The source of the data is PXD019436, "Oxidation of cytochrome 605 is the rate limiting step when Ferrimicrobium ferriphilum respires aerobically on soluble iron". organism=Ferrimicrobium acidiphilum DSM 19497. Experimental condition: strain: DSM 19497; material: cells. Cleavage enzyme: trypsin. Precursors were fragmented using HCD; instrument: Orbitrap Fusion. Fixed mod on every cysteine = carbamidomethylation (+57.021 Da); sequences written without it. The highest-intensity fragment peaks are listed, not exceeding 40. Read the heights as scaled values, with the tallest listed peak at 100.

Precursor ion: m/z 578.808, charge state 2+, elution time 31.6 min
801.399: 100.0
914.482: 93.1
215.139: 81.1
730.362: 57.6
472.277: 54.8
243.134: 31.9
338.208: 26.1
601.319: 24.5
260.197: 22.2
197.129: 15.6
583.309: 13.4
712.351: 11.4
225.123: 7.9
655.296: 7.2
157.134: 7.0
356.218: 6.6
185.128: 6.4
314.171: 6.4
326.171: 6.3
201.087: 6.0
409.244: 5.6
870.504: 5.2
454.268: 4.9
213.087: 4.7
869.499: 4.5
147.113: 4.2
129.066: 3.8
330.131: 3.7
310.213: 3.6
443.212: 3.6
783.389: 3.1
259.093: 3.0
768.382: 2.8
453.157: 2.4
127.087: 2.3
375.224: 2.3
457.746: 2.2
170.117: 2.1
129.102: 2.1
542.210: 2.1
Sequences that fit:
1. EILAEEPDLK, 99%
Modified residues: none; Calculated monoisotopic mass: 1155.6023 Da; Explained intensity: 92%; Backbone bonds with an ion: 8 of 9; Observed mass: 1155.601 Da; Stretches of unproven order: E1-I2
Interpreted peaks:
m/z 129.102: y1-H2O
m/z 147.113: y1
m/z 157.134: int. LA-CO
m/z 185.128: int. LA
m/z 201.087: int. AE
m/z 213.087: int. PD
m/z 215.139: a2
m/z 225.123: b2-H2O
m/z 243.134: b2
m/z 259.093: int. EE
m/z 260.197: y2
m/z 314.171: int. LAE
m/z 326.171: int. PDL
m/z 330.131: int. AEE
m/z 338.208: b3-H2O
m/z 356.218: b3
m/z 375.224: y3
m/z 409.244: b4-H2O
m/z 443.212: int. LAEE
m/z 454.268: y4-H2O
m/z 457.746: y8++
m/z 472.277: y4
m/z 583.309: y5-H2O
m/z 601.319: y5
m/z 712.351: y6-H2O
m/z 730.362: y6
m/z 783.389: y7-H2O
m/z 801.399: y7
m/z 914.482: y8